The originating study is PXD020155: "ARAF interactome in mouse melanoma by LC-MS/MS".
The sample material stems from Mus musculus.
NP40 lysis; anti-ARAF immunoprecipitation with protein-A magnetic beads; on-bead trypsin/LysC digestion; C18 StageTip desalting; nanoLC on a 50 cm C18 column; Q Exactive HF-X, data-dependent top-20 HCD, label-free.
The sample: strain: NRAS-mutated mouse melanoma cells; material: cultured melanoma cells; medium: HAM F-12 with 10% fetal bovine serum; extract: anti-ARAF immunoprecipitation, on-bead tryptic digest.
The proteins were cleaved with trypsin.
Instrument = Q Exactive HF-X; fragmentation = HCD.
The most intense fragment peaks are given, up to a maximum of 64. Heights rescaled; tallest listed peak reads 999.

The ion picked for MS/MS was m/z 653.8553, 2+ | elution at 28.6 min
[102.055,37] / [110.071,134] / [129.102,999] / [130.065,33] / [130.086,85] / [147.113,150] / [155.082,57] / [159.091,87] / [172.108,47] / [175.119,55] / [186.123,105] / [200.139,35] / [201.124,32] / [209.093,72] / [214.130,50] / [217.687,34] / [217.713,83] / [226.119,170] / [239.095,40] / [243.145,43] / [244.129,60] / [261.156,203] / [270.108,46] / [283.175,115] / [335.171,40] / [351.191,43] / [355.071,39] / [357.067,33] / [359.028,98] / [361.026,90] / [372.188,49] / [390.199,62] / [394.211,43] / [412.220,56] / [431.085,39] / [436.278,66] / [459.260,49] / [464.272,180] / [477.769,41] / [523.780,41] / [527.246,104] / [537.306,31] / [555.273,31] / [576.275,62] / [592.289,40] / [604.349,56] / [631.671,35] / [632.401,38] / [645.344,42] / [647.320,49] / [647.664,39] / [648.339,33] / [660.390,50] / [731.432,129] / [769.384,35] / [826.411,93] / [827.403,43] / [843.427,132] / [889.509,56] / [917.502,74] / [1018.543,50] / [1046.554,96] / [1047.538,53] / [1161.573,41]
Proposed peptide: GRHIPVAWENK
Certainty: secure, 99%
Modified residues: none; Theoretical neutral mass: 1305.6942 Da; Explained intensity: 60%; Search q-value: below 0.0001; Protein: HECT domain E3 ubiquitin protein ligase 4 (Hectd4, E9Q2E4)
Peak assignments: 147.113 [y1] | 261.156 [y2] | 390.199 [y3] | 576.275 [y4] | 647.320 [y5] | 843.427 [y7] | 214.130 [b2] | 351.191 [b3] | 464.272 [b4] | 660.390 [b6] | 731.432 [b7] | 917.502 [b8] | 459.260 [b8(2+)] | 1046.554 [b9] | 523.780 [b9(2+)] | 129.102 [y1-H2O] | 130.086 [y1-NH3] | 243.145 [y2-H2O] | 244.129 [y2-NH3] | 372.188 [y3-H2O] | 826.411 [y7-NH3] | 436.278 [a4] | 632.401 [a6] | 645.344 [parent-NH3(2+)] | 102.055 [Imm-E] | 110.071 [Imm-H] | 159.091 [Imm-W]